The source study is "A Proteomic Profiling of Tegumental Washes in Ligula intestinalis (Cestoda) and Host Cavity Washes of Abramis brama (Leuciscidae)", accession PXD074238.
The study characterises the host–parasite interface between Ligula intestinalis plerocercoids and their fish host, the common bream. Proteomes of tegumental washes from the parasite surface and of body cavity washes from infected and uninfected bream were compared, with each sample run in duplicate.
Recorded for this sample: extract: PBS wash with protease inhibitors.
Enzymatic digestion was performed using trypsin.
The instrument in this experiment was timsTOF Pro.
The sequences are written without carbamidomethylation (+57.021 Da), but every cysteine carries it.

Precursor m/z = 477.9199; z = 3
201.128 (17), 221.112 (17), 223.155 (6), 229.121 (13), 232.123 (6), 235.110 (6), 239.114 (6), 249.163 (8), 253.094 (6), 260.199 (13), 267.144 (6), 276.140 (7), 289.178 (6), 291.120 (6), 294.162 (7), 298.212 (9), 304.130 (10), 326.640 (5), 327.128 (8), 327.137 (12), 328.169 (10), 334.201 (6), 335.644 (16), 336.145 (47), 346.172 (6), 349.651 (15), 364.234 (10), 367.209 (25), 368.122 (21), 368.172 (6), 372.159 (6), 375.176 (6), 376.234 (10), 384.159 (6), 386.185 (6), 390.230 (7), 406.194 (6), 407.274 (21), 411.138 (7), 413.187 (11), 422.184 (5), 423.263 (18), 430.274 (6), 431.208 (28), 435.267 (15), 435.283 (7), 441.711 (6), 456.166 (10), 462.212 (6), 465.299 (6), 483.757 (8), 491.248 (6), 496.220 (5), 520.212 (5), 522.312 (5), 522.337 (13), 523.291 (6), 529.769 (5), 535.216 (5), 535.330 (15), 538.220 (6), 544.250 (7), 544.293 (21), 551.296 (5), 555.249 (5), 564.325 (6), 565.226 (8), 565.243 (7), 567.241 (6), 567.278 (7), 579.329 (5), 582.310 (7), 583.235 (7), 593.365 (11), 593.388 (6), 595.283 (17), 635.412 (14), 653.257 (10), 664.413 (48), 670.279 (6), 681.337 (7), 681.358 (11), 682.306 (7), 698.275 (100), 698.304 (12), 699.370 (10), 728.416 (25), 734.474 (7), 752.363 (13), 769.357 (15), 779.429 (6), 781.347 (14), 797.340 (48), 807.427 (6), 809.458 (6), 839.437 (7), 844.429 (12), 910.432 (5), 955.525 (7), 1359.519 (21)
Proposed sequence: DSKDDHVIVYLK
Estimated probability: 50%
Runners-up: DSKDDHVLVYLK, 50%
Fragment matches for the leading candidate: y2 at 260.20, y3 at 423.26, y4 at 522.34, y5 at 635.41, y6 at 734.47, y9(2+) at 551.30, b6 at 698.28, b7 at 797.34, b8 at 910.43, a6 at 670.28